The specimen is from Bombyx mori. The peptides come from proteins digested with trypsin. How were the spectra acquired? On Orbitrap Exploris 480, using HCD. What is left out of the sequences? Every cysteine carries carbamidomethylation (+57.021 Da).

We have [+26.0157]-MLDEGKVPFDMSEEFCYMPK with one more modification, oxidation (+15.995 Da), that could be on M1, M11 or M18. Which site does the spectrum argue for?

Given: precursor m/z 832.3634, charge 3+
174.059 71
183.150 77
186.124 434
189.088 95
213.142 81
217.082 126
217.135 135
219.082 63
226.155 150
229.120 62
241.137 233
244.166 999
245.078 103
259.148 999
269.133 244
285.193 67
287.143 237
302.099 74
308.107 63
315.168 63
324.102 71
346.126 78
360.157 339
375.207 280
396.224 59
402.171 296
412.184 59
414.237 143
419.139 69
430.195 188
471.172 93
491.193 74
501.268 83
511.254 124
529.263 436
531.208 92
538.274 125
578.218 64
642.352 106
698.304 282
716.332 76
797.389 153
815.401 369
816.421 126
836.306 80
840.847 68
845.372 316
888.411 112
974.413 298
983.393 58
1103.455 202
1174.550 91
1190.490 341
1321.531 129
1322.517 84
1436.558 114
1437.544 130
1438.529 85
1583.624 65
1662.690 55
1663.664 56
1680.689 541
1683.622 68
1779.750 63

When tested against b3 at 402.171, b7 at 815.401 and y13 at 1680.689, the placement at M1 holds and the placement at M11 does not. For b7 at 815.401, y9 at 1190.490 and y13 at 1680.689, M1 gives a match and placement on M18 gives none. Position of the modification: M1. Written out: [+26.0157]-M[+15.9949]LDEGKVPFDMSEEFCYMPK.

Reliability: 90%
Ion assignments: 259.15 (a2), 244.17 (y2), 1680.69 (y13), 186.12 (int. GK), 815.40 (b7), 1190.49 (y9), 360.16 (int. PFD), 845.37 (y6), 974.41 (y7), 402.17 (b3), 698.30 (y5), 375.21 (y3), 269.13 (b2-H2O), 287.14 (b2), 1103.46 (y8), 430.20 (int. DEGK), 797.39 (b7-H2O), 226.16 (y2-H2O), 414.24 (int. EGKV), 1321.53 (y10), 217.08 (int. SE), 538.27 (y4), 1436.56 (y11), 245.08 (int. DE), 189.09 (int. SE-CO), 471.17 (int. FCY), 1174.55 (b10), 346.13 (int. SEE), 716.33 (b6), 302.10 (int. DEG), 174.06 (b1), 324.10 (int. CY), 840.85 (y13++), 285.19 (int. GKV), 1583.62 (y12), 219.08 (int. MS), 308.11 (int. FC), 1779.75 (y14), 315.17 (int. EGK), 229.12 (int. LD), 1663.66 (y13-NH3)